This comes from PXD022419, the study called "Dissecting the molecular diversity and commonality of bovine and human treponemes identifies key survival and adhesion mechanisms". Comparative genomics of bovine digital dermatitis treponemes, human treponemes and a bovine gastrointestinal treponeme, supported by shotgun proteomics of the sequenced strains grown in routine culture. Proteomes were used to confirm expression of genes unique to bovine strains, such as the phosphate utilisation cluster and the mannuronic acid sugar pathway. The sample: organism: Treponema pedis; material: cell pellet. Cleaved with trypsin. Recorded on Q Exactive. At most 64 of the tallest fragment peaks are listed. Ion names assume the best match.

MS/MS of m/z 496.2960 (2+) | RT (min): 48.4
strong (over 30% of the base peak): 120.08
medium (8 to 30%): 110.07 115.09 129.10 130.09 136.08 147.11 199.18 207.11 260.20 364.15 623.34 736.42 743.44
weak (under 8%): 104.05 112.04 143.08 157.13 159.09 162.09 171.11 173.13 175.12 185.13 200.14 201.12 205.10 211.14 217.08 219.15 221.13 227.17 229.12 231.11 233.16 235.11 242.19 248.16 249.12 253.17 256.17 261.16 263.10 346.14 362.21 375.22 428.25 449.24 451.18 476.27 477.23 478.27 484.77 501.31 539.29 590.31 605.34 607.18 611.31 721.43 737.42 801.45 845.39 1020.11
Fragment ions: {"115.09": "a2", "120.08": "imm(F)", "129.10": "y1-H2O", "130.09": "y1-NH3", "143.08": "b2", "147.11": "y1", "157.13": "AI-CO internal", "185.13": "AI internal", "199.18": "IL-CO internal", "201.12": "DI-CO internal", "217.08": "TD internal", "221.13": "FT-CO internal", "227.17": "IL internal", "229.12": "DI internal", "231.11": "FT-H2O internal", "233.16": "LF-CO internal", "242.19": "y2-H2O", "249.12": "FT internal", "256.17": "b3", "260.20": "y2", "261.16": "LF internal", "346.14": "FTD-H2O internal", "362.21": "LFT internal", "364.15": "FTD internal", "375.22": "y3", "476.27": "y4", "477.23": "LFTD internal", "623.34": "y5", "736.42": "y6"}
Best match: AAILFTDIK
Match confidence: very strong, 99%
Mods: none
Elemental formula: C47H78N10O13
Theoretical neutral mass: 990.5750 Da
Matched intensity: 67%
Bonds covered: 7 of 8
Protein: Adenylate/guanylate cyclase catalytic (TPE_0017, S5ZR62)
Residues: 180-188